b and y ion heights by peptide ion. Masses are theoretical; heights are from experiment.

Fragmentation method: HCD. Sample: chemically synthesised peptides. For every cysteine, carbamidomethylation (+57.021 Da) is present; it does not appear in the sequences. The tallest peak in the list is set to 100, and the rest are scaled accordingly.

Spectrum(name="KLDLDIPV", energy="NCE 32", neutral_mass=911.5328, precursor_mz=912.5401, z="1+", peakList=[(215.1390, 18, "y2"), (242.1863, 5, "b2"), (328.2231, 2, "y3"), (357.2133, 21, "b3"), (470.2973, 31, "b4"), (585.3243, 100, "b5"), (698.4083, 74, "b6")])

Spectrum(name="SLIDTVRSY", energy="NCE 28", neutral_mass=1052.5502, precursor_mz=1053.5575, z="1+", peakList=[(201.1234, 5, "b2"), (314.2074, 1, "b3"), (425.2143, 4, "y3"), (524.2827, 7, "y4"), (530.2820, 9, "b5"), (625.3304, 100, "y5"), (629.3505, 4, "b6"), (740.3574, 6, "y6"), (785.4516, 24, "b7"), (853.4414, 1, "y7"), (872.4836, 25, "b8"), (966.5255, 1, "y8")])

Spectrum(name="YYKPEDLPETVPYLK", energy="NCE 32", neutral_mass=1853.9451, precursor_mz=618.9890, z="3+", peakList=[(147.1128, 12, "y1"), (260.1969, 15, "y2"), (260.6601, 2, "y4^2"), (327.1339, 8, "b2"), (398.6792, 10, "b6^2"), (423.2602, 5, "y3"), (455.2213, 27, "b7^2"), (473.7658, 74, "y8^2"), (503.7477, 2, "b8^2"), (520.3130, 100, "y4"), (552.2817, 2, "b4"), (619.3813, 12, "y5"), (681.3243, 4, "b5"), (700.8690, 2, "y12^2"), (720.4291, 38, "y6"), (764.9165, 5, "y13^2"), (796.3512, 35, "b6"), (849.4716, 27, "y7"), (909.4352, 33, "b7"), (946.5244, 35, "y8"), (1135.5306, 2, "b9")])

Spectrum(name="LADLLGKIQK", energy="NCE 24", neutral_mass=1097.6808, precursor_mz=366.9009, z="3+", peakList=[(147.1128, 8, "y1"), (185.1284, 10, "b2"), (275.1714, 3, "y2"), (287.1896, 1, "y5^2"), (300.1554, 12, "b3"), (343.7316, 9, "y6^2"), (388.2554, 4, "y3"), (400.2737, 16, "y7^2"), (413.2395, 4, "b4"), (457.7871, 58, "y8^2"), (493.3057, 100, "y9^2"), (516.3504, 2, "y4"), (573.3719, 33, "y5"), (686.4559, 35, "y6"), (711.4399, 2, "b7"), (799.5400, 5, "y7"), (914.5670, 2, "y8")])

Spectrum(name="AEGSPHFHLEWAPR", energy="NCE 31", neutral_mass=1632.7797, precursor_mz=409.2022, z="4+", peakList=[(175.1190, 12, "y1"), (201.0870, 15, "b2"), (265.1477, 4, "y4^2"), (272.1717, 35, "y2"), (343.2088, 30, "y3"), (386.2110, 2, "y6^2"), (398.2052, 12, "y9^3"), (430.5561, 36, "y10^3"), (432.1934, 4, "b8^2"), (454.7405, 8, "y7^2"), (459.5668, 2, "y11^3"), (478.5739, 4, "y12^3"), (528.2747, 17, "y8^2"), (529.2881, 100, "y4"), (553.2567, 1, "b10^2"), (596.8041, 33, "y9^2"), (645.3306, 28, "y10^2"), (658.3307, 58, "y5"), (717.3573, 5, "y12^2"), (771.4148, 24, "y6"), (863.3795, 3, "b8"), (908.4737, 21, "y7"), (1055.5421, 17, "y8")])

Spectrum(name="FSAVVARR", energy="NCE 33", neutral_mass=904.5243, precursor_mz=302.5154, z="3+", peakList=[(175.1190, 100, "y1"), (201.6322, 1, "y3^2"), (235.1077, 2, "b2"), (251.1664, 7, "y4^2"), (300.7007, 15, "y5^2"), (331.2201, 2, "y2"), (336.2192, 17, "y6^2"), (379.7352, 28, "y7^2"), (402.2572, 10, "y3"), (501.3256, 14, "y4"), (600.3940, 4, "y5")])

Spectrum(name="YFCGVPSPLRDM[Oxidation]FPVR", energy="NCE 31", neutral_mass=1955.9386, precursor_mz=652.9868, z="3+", peakList=[(175.1190, 7, "y1"), (311.1390, 9, "b2"), (471.1697, 5, "b3"), (528.1911, 3, "b4"), (573.8080, 3, "y9^2"), (617.3240, 1, "y10^2"), (665.3439, 7, "y5"), (665.8505, 100, "y11^2"), (715.3846, 6, "y12^2"), (743.8954, 36, "y13^2"), (823.9107, 59, "y14^2"), (897.4449, 9, "y15^2"), (936.4720, 7, "y7"), (1049.5560, 3, "y8")])

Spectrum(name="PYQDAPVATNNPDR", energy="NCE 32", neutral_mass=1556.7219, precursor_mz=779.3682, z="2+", peakList=[(175.1190, 8, "y1"), (261.1234, 20, "b2"), (387.1987, 7, "y3"), (389.1819, 15, "b3"), (492.2489, 3, "y9^2"), (501.2416, 3, "y4"), (504.2089, 19, "b4"), (575.2460, 9, "b5"), (615.2845, 3, "y5"), (672.2988, 2, "b6"), (716.3322, 8, "y6"), (771.3672, 1, "b7"), (787.3693, 17, "y7"), (886.4377, 6, "y8"), (983.4905, 100, "y9"), (1054.5276, 29, "y10"), (1169.5546, 29, "y11"), (1297.6132, 19, "y12"), (1460.6764, 6, "y13")])